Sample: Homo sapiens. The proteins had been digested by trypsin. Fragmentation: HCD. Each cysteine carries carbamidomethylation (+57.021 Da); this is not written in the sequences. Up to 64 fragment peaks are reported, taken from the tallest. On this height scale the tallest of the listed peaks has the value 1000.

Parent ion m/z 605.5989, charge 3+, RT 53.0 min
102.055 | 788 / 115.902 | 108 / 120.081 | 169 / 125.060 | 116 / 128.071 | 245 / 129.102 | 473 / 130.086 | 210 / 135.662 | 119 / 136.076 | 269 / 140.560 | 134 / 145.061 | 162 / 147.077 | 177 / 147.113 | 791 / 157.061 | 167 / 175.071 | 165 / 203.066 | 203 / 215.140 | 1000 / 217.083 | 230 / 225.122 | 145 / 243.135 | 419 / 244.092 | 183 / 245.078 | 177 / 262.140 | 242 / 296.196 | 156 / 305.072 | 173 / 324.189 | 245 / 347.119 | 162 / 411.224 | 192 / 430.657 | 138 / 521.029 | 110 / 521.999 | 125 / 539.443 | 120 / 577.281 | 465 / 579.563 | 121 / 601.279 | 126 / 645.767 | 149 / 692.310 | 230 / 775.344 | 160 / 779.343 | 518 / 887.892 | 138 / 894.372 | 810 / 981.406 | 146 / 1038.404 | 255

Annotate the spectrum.
- 215.140: a2
- 894.372: y8
- 147.113: y1
- 102.055: a1
- 779.343: y7
- 129.102: y1-H2O
- 577.281: y5
- 243.135: b2
- 1038.404: y10
- 324.189: b3-H2O
- 262.140: y2
- 692.310: y6
- 217.083: int SE
- 130.086: y1-NH3
- 203.066: int SD
- 411.224: b4-H2O
- 147.077: int SS-CO
- 157.061: int SS-H2O
- 175.071: int SS
- 347.119: int SGSD
- 145.061: int SG
- 981.406: y9
- 225.122: b2-H2O

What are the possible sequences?
ELVSSSSSGSDSDSEVDK, 0.99